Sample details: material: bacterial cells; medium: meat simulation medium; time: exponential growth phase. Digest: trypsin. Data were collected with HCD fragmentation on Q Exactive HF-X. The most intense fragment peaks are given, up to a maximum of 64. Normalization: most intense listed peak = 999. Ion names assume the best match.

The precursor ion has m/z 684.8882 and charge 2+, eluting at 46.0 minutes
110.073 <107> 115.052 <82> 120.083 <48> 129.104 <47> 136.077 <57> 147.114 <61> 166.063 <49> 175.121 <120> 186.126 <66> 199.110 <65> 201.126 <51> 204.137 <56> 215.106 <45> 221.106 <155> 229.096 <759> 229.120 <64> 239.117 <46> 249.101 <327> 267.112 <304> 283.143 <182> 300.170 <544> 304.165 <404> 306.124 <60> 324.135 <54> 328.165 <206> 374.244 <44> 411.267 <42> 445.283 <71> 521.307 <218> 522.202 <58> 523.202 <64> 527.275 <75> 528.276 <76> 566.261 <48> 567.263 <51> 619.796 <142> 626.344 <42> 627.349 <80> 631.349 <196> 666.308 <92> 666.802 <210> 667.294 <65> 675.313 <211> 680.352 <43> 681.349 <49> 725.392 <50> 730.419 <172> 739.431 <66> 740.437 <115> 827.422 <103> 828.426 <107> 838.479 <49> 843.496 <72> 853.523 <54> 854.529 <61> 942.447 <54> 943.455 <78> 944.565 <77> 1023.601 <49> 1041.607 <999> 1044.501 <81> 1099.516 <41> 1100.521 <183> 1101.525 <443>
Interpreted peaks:
147.114 → y(1) +K
204.137 → y(2) +G
374.244 → y(4) +GI
445.283 → y(5) +A
631.349 → y(7) +GE
730.419 → y(8) +V
843.496 → y(9) +I
1041.607 → y(11) +PT
521.307 → y(11)++
115.052 → b(2) +GG
229.096 → b(3) +N
328.165 → b(4) +V
129.104 → y(1)-H2O
186.126 → y(2)-H2O
1023.601 → y(11)-H2O
300.170 → a(4)
411.267 → int VPTI
First choice: GGNVPTIVGEAGIGK
Posterior probability: 99%
Explained intensity: 42%
Bond coverage: 10 of 14
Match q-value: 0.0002
Measured neutral mass: 1367.762 Da
Order not fixed by the main ion series: P5-T6, G9-E10, G12-I13